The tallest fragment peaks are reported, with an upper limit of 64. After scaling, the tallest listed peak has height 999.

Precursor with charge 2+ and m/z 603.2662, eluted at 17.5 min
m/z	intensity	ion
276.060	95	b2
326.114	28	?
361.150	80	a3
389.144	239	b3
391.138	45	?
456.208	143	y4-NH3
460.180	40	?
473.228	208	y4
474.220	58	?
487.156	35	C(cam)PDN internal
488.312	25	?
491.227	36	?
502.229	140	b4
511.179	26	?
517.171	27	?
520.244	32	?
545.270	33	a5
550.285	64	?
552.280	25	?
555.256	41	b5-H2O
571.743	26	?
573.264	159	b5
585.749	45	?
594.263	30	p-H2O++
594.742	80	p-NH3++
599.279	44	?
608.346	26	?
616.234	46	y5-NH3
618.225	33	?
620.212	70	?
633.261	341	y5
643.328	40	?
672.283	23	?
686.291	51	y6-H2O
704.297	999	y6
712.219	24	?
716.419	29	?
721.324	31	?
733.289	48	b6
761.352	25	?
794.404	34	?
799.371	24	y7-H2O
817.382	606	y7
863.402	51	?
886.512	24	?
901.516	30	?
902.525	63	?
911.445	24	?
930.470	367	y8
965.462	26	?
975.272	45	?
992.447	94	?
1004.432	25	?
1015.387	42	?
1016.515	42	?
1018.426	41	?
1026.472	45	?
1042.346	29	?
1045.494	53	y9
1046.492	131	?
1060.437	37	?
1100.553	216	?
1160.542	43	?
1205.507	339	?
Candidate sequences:
- C(cam)DLLAC(cam)PDNK (0.99)
PTMs: carbamidomethylation on C1 and carbamidomethylation on C6
Molecular formula: C48H80N14O18S2
Monoisotopic mass: 1204.5216 Da
Intensity explained: 63%
Bond coverage: 6 of 9
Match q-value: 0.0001
Cleavage: one end was not made by the enzyme
Order not fixed by the main ion series: P7-K10

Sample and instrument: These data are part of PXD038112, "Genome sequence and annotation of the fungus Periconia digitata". Sample from Periconia digitata. Mycelium ground in liquid nitrogen, sequential Tris/NaCl/urea/guanidine extraction, reduction, alkylation, trypsin digestion, C18 cleanup; nanoUHPLC timsTOF Pro PASEF DDA, Aurora C18 column, 57 min gradient. The sample: strain: Y3 (CNCM I-4278); material: mycelium. enzyme=trypsin. The data come from timsTOF Pro.